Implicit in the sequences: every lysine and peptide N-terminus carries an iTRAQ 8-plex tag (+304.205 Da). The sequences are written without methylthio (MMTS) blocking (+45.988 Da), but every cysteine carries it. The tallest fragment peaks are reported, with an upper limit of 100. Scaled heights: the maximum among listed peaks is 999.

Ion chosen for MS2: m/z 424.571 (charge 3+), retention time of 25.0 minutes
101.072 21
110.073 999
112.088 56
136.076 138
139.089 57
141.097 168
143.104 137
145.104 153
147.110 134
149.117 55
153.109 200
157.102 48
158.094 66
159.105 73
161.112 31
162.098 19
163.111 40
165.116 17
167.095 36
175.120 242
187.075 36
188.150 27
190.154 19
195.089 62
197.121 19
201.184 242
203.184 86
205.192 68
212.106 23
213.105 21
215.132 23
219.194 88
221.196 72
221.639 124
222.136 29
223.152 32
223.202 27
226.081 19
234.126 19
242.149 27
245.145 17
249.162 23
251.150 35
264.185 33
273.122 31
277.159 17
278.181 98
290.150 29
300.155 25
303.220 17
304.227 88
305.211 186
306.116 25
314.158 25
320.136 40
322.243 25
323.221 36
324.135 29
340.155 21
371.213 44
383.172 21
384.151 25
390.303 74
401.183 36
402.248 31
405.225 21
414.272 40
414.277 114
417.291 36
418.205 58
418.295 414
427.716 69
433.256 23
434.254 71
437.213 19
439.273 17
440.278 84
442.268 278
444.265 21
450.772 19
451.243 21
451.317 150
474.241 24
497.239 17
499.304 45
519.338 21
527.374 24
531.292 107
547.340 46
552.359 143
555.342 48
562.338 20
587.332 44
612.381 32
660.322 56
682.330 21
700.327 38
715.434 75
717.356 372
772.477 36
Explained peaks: y1 +R at 175.12, y2 +D at 290.15, y3 +Q at 418.21, y4 +L at 531.29, y5 +E at 660.32, y6 +G at 717.36, y7++ +H at 427.72, b1 +L at 418.30, b2++ +H at 278.18, b3 +G at 612.38, b4++ +E at 371.21, y1-NH3 at 158.09, y2-NH3 at 273.12, y3-NH3 at 401.18, y6-NH3 at 700.33, a1 at 390.30, internal GEL at 300.16, internal HGEL at 437.21, Imm-Q at 101.07, Imm-H at 110.07, Imm-R-NH3 at 112.09
Peptide: LHGELQDR (prob. 0.99)
PTMs: only the fixed ones
Bond coverage: 7 of 7
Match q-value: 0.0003
Taxon: Homo sapiens
Precursor neutral mass: 1270.691 Da

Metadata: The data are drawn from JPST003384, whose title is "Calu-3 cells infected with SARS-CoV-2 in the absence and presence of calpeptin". The sample was taken from Homo sapiens. Sample conditions: strain: Calu-3; material: cells. Cleaved with trypsin. Tandem mass spectra were obtained on TripleTOF 5600.